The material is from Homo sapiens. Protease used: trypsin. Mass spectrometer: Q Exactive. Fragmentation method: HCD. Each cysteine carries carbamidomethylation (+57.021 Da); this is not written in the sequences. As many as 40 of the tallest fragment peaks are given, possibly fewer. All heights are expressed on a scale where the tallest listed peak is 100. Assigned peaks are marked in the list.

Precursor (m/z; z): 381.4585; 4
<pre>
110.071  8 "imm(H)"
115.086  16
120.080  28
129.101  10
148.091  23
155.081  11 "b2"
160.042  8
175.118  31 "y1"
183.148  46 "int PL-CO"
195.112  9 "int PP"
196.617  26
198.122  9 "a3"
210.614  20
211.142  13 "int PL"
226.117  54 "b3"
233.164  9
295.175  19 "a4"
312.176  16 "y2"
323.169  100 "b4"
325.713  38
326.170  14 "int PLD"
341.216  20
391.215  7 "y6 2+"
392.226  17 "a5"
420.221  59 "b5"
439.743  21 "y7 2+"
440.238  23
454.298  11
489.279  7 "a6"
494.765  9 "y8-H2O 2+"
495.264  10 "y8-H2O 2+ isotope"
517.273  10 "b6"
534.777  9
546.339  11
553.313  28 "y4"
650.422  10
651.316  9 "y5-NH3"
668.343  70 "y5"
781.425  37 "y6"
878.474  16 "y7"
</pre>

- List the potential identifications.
  PGAPPPQPLDLQHR - 0.99

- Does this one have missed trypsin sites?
  No.